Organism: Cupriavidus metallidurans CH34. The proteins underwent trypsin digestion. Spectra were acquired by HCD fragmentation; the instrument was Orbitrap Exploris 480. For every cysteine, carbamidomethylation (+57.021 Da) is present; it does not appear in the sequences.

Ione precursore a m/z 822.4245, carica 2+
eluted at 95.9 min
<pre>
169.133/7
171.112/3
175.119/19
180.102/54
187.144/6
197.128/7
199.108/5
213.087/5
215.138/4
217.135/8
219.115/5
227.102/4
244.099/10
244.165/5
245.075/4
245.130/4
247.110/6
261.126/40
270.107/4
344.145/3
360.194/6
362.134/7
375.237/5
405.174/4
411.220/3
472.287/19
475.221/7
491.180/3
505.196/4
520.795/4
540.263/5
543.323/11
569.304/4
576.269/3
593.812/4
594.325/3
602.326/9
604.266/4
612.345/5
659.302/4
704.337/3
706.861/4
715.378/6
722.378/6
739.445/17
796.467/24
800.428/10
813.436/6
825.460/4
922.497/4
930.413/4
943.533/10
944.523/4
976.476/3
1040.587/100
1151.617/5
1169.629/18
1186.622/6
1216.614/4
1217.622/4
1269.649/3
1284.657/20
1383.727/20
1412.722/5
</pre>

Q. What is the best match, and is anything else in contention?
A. LM(+15.99)VDEPFGPVAPVTR
Probability: 99%

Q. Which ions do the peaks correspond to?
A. 175.119 -> y(1); 375.237 -> y(3); 472.287 -> y(4); 543.323 -> y(5); 739.445 -> y(7); 796.467 -> y(8); 943.533 -> y(9); 1040.587 -> y(10); 520.795 -> y(10)²⁺; 1169.629 -> y(11); 1284.657 -> y(12); 1383.727 -> y(13); 261.126 -> b(2); 360.194 -> b(3); 475.221 -> b(4); 604.266 -> b(5); 1151.617 -> y(11)-H2O; 197.128 -> b(2)-CH4SO; 540.263 -> b(5)-CH4SO; 576.269 -> a(5); 171.112 -> int. VA; 199.108 -> int. EP-CO; 217.135 -> int. PF-CO; 219.115 -> int. M(+15.99)V-CO; 227.102 -> int. EP; 245.075 -> int. DE; 245.130 -> int. PF; 247.110 -> int. M(+15.99)V; 344.145 -> int. VDE; 491.180 -> int. M(+15.99)VDE; 569.304 -> int. PFGPVA

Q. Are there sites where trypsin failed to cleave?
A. Missed sites: 0.